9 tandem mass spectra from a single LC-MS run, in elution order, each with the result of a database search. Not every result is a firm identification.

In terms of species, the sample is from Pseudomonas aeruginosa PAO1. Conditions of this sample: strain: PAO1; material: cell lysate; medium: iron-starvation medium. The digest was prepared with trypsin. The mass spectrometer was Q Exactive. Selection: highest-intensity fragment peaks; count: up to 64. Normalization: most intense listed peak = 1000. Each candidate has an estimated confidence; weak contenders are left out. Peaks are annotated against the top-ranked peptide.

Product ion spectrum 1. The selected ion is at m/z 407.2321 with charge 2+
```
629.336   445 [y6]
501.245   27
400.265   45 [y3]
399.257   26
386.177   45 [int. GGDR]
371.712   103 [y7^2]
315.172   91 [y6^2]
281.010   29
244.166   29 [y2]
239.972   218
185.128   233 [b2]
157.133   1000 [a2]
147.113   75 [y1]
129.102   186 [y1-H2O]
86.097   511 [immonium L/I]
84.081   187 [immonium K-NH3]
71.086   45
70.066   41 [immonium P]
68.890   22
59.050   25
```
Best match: AIGGDRPK - strong
Mods: none
From protein: Isoleucine--tRNA ligase (ileS, Q9HVM4)
Protein positions: 43-50

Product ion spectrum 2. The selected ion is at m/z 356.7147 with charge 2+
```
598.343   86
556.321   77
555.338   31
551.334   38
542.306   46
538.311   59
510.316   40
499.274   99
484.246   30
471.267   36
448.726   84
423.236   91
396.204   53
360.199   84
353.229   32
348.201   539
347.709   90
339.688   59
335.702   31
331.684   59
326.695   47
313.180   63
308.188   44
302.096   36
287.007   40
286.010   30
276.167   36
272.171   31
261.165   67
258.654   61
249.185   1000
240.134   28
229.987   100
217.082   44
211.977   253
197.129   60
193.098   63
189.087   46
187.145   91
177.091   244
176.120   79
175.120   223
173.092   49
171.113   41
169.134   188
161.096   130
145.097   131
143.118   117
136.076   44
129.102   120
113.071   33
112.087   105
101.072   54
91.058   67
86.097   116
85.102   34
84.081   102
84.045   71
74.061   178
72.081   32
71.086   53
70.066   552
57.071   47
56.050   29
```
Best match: no confident match

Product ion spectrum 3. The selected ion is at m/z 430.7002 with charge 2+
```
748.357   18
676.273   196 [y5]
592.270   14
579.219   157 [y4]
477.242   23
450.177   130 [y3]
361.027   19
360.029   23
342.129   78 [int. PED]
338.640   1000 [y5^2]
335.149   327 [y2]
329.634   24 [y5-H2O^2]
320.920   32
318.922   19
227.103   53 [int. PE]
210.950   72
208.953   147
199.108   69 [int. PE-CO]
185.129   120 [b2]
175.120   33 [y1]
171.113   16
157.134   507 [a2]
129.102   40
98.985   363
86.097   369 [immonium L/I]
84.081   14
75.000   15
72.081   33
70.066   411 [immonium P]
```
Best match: ALPEDC[Carbamidomethyl]R - strong
Mods: carbamidomethylation on C6
From protein: Probable ATP-binding component of ABC transporter (PA4222, Q9HWG7)
Protein positions: 9-15

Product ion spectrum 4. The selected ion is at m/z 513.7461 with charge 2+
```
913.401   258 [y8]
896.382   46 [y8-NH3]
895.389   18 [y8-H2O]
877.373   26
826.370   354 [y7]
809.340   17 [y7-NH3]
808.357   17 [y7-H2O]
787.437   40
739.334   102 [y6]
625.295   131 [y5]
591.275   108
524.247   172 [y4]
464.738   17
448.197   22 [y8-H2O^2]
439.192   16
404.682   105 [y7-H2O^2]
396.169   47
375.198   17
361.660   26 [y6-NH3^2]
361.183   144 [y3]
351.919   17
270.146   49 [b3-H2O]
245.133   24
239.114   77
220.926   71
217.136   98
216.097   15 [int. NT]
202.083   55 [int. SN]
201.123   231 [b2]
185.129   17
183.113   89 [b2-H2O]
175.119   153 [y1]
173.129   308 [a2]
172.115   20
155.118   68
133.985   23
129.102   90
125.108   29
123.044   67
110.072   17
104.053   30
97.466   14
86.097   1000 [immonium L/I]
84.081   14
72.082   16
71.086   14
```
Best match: LSSNTYGER - very strong
Mods: none
From protein: Metalloprotease TldD/E C-terminal domain-containing protein (PA2530, Q9I0V3)
Protein positions: 414-422

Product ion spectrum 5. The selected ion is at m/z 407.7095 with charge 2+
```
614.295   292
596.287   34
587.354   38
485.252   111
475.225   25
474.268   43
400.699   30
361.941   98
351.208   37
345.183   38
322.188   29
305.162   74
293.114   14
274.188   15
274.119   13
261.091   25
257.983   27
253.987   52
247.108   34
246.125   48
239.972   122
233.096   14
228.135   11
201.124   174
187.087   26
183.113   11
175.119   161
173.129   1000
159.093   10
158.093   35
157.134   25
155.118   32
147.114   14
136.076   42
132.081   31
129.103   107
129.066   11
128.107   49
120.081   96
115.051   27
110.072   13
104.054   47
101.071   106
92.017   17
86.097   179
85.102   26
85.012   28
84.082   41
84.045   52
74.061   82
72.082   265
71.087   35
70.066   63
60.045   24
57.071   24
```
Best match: none found

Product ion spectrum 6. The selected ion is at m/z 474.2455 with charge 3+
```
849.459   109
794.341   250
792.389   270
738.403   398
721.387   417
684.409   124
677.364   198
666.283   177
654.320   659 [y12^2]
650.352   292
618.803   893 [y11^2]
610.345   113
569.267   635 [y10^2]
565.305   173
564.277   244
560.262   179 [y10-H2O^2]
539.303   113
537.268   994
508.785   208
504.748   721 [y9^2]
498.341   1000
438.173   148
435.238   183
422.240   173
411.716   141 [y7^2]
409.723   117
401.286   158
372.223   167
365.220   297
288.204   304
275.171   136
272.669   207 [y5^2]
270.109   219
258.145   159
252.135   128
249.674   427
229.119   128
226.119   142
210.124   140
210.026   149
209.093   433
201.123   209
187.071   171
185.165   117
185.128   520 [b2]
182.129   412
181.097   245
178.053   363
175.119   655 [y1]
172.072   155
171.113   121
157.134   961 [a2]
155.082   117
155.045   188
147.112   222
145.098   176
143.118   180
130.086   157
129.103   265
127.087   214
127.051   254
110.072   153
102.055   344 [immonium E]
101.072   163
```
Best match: LAVEGEYDAAARR - strong
Mods: none
From protein: Aminopeptidase N (pepN, Q9HZC5)
Protein positions: 454-466

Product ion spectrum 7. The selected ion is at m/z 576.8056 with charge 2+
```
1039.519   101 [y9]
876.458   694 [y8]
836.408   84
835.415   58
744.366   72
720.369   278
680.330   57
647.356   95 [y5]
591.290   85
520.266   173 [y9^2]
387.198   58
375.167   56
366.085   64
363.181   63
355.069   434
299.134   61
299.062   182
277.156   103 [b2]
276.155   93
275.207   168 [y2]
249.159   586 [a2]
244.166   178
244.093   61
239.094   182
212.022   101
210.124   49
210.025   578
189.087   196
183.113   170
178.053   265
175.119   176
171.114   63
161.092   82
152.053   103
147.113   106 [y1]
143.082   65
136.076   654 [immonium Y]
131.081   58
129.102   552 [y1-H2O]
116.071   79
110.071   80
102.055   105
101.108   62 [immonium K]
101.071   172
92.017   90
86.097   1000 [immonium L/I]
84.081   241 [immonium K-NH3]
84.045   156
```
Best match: IYGTAWADKK - moderate

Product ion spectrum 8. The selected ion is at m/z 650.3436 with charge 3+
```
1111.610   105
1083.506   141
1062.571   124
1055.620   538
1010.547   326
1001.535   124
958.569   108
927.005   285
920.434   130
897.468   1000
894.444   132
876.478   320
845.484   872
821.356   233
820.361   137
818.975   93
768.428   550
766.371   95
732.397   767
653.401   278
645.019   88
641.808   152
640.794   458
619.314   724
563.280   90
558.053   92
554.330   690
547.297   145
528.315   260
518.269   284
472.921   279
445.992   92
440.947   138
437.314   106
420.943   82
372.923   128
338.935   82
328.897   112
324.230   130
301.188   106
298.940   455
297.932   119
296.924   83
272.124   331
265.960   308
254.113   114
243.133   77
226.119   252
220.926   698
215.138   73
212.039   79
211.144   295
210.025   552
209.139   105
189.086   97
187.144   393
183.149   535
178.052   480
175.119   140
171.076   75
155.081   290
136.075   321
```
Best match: unknown
Part of the spectrum fits: ATAPILITGASQR, 2+, precursor 649.88. Ions: 175.119 = y1, 518.269 = y5, 619.314 = y6, 732.397 = y7, 845.484 = y8, 958.569 = y9, 1055.620 = y10

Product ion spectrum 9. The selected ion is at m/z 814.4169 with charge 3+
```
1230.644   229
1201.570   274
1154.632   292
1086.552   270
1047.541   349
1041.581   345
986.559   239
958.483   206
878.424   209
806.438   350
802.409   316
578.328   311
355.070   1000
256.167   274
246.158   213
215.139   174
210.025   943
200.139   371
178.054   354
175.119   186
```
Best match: unknown